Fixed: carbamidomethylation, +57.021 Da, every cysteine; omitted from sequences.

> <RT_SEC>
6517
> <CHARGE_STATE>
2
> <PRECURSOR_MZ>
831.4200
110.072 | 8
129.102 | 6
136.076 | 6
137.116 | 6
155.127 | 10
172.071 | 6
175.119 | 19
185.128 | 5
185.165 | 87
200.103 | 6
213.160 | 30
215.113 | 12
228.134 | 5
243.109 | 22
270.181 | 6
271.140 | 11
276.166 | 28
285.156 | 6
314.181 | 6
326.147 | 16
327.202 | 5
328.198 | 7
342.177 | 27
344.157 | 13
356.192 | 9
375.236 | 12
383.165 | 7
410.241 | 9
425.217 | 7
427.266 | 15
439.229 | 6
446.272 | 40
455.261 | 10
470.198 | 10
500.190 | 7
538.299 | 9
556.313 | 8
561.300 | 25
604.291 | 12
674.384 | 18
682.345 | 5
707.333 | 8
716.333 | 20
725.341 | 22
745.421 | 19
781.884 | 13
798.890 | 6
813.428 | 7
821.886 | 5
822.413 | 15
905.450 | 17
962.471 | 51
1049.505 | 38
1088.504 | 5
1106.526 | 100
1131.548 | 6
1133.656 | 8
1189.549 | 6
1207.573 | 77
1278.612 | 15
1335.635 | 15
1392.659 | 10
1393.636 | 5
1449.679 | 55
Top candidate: VIGGGATGSGCALDAVTR (99%)
Mods: only the fixed ones; Intensity explained: 77%; Source protein: Glycerol-3-phosphate dehydrogenase, mitochondrial (GPD2, P43304); Precursor neutral mass: 1660.825 Da; Stretches of unproven order: none
Interpreted peaks: 1106.53 -> y11 | 185.17 -> a2 | 1207.57 -> y12 | 1449.68 -> y16 | 962.47 -> y9 | 446.27 -> y4 | 1049.51 -> y10 | 213.16 -> b2 | 276.17 -> y2 | 561.30 -> y5 | 243.11 -> internal GGGA | 725.34 -> y16++ | 716.33 -> y16-H2O++ | 745.42 -> y7 | 175.12 -> y1 | 674.38 -> y6 | 905.45 -> y8 | 822.41 -> precursor-H2O++ | 1335.64 -> y14 | 427.27 -> a6 | 1278.61 -> y13 | 781.88 -> y17++ | 604.29 -> y12++ | 375.24 -> y3 | 455.26 -> b6 | 1392.66 -> y15 | 538.30 -> b7-H2O | 556.31 -> b7 | 172.07 -> internal GGG | 285.16 -> internal IGGG | 270.18 -> b3 | 228.13 -> internal IGG | 327.20 -> b4 | 185.13 -> internal AL

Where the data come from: Taxon: Homo sapiens. Spectra were acquired by HCD fragmentation.